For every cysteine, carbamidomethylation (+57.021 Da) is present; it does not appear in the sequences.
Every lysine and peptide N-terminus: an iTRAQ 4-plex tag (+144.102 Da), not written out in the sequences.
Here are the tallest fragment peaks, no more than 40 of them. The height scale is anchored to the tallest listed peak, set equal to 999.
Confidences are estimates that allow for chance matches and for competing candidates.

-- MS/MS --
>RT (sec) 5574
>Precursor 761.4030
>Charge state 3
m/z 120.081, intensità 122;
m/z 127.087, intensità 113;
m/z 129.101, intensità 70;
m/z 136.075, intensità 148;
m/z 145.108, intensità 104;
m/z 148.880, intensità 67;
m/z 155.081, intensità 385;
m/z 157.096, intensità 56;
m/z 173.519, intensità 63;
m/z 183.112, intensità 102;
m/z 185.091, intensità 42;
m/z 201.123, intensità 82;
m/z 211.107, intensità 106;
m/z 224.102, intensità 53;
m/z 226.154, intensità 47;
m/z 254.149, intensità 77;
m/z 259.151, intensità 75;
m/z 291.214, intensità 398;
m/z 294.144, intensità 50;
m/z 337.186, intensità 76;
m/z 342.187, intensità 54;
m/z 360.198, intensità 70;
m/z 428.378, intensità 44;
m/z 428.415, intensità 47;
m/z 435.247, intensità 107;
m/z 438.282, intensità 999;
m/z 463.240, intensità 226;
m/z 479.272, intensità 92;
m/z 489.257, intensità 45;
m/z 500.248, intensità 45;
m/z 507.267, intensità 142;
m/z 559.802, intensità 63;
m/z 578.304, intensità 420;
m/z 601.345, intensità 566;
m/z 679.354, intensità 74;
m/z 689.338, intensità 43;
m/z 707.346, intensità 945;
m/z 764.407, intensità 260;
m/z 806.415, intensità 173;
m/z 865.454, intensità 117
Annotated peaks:
| m/z | ion |
|---|---|
| 291.214 | y1 |
| 438.282 | y2 |
| 601.345 | y3 |
| 764.407 | y4 |
| 865.454 | y5 |
| 559.802 | y8(2+) |
| 259.151 | b1 |
| 360.198 | b2 |
| 507.267 | b3 |
| 578.304 | b4 |
| 707.346 | b5 |
| 806.415 | b6 |
| 342.187 | b2-H2O |
| 489.257 | b3-H2O |
| 689.338 | b5-H2O |
| 479.272 | a3 |
| 679.354 | a5 |
| 127.087 | internal PG-CO |
| 129.101 | internal GV-CO |
| 155.081 | internal PG |
| 157.096 | internal GV |
| 183.112 | internal VT-H2O |
| 185.091 | internal SP |
| 201.123 | internal VT |
| 254.149 | internal PGV |
| 120.081 | F immonium |
| 136.075 | Y immonium |
| 145.108 | tag ion |
Proposed sequence: NTFAEVTGLSPGVTYYFK
Posterior probability: 99%
Modified residues: only the fixed ones
Monoisotopic mass: 2281.1874 Da
Error: -0.1 ppm
Bond coverage: 12 of 17
Protein match: Fibronectin (FN1, P02751)
Location: 959-976
Precursor neutral mass: 2281.187 Da

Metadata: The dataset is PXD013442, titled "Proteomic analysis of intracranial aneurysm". The specimen is from Homo sapiens. Conditions of this sample: material: brain vessel tissue; groups in itraq mix: control and three intracranial aneurysm subgroups (pooled). Proteins were subjected to digestion with trypsin. Acquired on LTQ Orbitrap with HCD.